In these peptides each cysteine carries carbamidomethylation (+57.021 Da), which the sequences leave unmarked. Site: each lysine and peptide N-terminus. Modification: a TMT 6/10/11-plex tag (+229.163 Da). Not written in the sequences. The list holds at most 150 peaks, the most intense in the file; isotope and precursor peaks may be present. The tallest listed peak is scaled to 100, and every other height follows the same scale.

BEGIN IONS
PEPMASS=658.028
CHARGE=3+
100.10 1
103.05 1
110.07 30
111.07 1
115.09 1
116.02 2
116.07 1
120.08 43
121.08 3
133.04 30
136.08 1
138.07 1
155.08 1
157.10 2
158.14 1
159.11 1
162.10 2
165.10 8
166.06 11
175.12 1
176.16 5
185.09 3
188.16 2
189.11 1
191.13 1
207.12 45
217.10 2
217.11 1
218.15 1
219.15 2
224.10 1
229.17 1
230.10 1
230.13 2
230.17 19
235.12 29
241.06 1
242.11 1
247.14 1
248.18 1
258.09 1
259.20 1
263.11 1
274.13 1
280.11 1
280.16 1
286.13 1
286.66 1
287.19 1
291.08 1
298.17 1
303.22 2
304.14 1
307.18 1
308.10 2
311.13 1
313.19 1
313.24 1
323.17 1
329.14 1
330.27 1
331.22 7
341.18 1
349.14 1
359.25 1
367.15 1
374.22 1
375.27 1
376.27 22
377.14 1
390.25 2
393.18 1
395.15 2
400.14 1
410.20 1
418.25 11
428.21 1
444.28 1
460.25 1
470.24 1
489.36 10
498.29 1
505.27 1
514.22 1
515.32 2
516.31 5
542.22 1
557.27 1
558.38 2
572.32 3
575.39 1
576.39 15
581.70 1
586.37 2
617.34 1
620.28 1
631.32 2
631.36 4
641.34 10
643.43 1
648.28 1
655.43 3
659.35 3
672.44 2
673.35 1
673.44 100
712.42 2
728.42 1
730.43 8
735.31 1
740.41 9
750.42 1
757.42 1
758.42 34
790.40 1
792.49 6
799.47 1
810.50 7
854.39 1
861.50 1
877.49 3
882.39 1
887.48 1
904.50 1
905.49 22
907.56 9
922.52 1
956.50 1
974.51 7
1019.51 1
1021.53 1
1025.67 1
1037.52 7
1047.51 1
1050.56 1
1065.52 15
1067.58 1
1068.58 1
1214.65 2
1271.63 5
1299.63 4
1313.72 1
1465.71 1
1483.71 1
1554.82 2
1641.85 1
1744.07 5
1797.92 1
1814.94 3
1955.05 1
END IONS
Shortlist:
1. TSPGSVFCPHPSIK | confident, 99%
Bond coverage: 12 of 13
Source protein: SUEL-type lectin domain-containing protein (NEMVEDRAFT_v1g124712, A7SND5)
Measured neutral mass: 1971.062 Da
Ion assignments: 110.07 imm. H, 111.07 imm. H iso1, 120.08 imm. F, 121.08 imm. F iso1, 133.04 imm. C(cam), 155.08 internal PG, 157.10 internal SP-28, 185.09 internal SP, 207.12 internal PH-28, 219.15 internal VF-28, 224.10 internal SPG-18, 230.10 internal CP-28, 230.17 tag ion, 235.12 internal PH, 242.11 internal SPG, 247.14 internal VF, 258.09 internal CP, 280.11 internal FC-28, 280.16 internal PSI-18, 298.17 internal PSI, 303.22 a1, 308.10 internal FC, 329.14 internal SPGS, 331.22 b1, 341.18 internal PGSV, 359.25 y1-17, 376.27 y1, 390.25 a2, 395.15 internal CPH, 418.25 b2, 489.36 y2, 542.22 internal FCPH, 558.38 y3-18, 572.32 b4, 576.39 y3, 641.34 b5-18, 648.28 internal PGSVFC, 655.43 y4-18, 673.44 y4, 730.43 a6, 740.41 b6-18, 758.42 b6, 792.49 y5-18, 810.50 y5, 877.49 a7, 887.48 b7-18, 905.49 b7, 907.56 y6, 1037.52 a8, 1047.51 b8-18, 1050.56 y7-17, 1065.52 b8, 1067.58 y7, 1068.58 y7 iso1, 1214.65 y8, 1271.63 a10, 1299.63 b10, 1313.72 y9, 1465.71 b12-18, 1483.71 b12, 1554.82 y12, 1641.85 y13

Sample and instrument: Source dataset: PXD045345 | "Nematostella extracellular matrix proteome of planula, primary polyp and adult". Sample: Nematostella vectensis. The digesting enzyme was trypsin. These spectra were measured on Q Exactive.